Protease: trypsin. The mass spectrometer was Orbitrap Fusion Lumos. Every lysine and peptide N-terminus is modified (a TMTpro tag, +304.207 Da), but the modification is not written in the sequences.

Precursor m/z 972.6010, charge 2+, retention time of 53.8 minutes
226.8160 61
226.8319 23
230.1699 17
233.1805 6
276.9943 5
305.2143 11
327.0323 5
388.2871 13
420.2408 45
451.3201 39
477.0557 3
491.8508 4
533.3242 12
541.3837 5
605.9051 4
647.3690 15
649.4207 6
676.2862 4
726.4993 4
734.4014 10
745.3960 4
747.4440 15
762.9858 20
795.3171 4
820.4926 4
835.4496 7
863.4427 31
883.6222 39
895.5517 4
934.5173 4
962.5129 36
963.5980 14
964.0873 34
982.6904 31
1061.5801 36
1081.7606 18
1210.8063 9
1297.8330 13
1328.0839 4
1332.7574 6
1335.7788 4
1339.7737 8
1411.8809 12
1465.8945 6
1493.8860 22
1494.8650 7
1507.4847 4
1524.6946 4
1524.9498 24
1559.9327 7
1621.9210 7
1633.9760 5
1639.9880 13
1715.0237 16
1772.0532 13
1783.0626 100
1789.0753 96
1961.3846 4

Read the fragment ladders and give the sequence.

The 2+ precursor at m/z 972.6010 corresponds to a neutral mass of 1943.187 Da.

y fragments, read from the C-terminus, starting with one water and one proton (19.018):
y1 451.3201: +432.3023 = K(+304.21)
y2 883.6222: +432.3021 = K(+304.21)
y3 982.6904: +99.0682 = V
y4 1081.7606: +99.0702 = V
y5 1210.8063: +129.0457 = E
y6 1297.8330: +87.0267 = S
y7 1411.8809: +114.0479 = N
y8 1524.9498: +113.0689 = L/I
Taking the last y ion from MH+ leaves 419.24 = D with the terminal +304.21

Start at 1.007 (a proton) and follow the b series from the N-terminus:
b1 420.2408: +419.2335 = D with the terminal +304.21
b2 533.3242: +113.0834 = L/I
b3 647.3690: +114.0448 = N
b4 734.4014: +87.0324 = S
b5 863.4427: +129.0413 = E
b6 962.5129: +99.0702 = V
b7 1061.5801: +99.0672 = V
b8 1493.8860: +432.3059 = K(+304.21)
From the last b ion up to MH+ less water: 432.30 = K(+304.21)

DLNSEVVKK is the matched peptide, and its calculated mass is 1943.187 Da. Caveat: nothing in these steps tells L from I.

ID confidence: 0.99
Ion assignments:
ion	m/z
y1	451.32
y2	883.62
y3	982.69
y4	1081.76
y4 2+	541.38
y5	1210.81
y5 2+	605.91
y6	1297.83
y6 2+	649.42
y7	1411.88
y8	1524.95
y8 2+	762.99
b1	420.24
b2	533.32
b3	647.37
b4	734.40
b5	863.44
b6	962.51
b7	1061.58
b8	1493.89
b8 2+	747.44
a5	835.45
a6	934.52
a8	1465.89
prec-H2O 2+	963.60
prec-NH3 2+	964.09
cleaved tag	305.21